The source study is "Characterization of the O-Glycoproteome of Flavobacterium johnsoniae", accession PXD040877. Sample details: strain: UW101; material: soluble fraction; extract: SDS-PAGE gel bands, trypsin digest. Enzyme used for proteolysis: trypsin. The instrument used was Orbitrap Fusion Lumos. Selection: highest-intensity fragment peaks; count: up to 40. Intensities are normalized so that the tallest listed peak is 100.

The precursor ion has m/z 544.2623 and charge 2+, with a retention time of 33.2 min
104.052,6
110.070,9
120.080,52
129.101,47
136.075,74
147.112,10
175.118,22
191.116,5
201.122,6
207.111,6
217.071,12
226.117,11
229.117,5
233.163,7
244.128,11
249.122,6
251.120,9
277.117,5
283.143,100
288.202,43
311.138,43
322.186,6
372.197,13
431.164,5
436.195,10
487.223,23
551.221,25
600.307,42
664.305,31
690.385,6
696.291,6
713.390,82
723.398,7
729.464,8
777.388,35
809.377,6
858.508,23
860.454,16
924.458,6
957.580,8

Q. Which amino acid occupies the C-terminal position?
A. Arginine [R].

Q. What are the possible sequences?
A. YFLLDNM[Oxidation]R
Reliability: 0.99
Other contenders: none close

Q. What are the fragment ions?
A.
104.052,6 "immonium M"
110.070,9 "?"
120.080,52 "immonium F"
129.101,47 "?"
136.075,74 "immonium Y"
147.112,10 "?"
175.118,22 "y1"
191.116,5 "?"
201.122,6 "int LD-28"
207.111,6 "?"
217.071,12 "?"
226.117,11 "?"
229.117,5 "int LD"
233.163,7 "?"
244.128,11 "?"
249.122,6 "?"
251.120,9 "?"
277.117,5 "?"
283.143,100 "a2"
288.202,43 "?"
311.138,43 "b2"
322.186,6 "?"
372.197,13 "y3-64"
431.164,5 "?"
436.195,10 "y3"
487.223,23 "y4-64"
551.221,25 "y4"
600.307,42 "y5-64"
664.305,31 "y5"
690.385,6 "?"
696.291,6 "?"
713.390,82 "y6-64"
723.398,7 "?"
729.464,8 "?"
777.388,35 "y6"
809.377,6 "?"
858.508,23 "?"
860.454,16 "y7-64"
924.458,6 "y7"
957.580,8 "?"

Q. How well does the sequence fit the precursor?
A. Computed m/z 544.2657, giving -6.2 ppm error.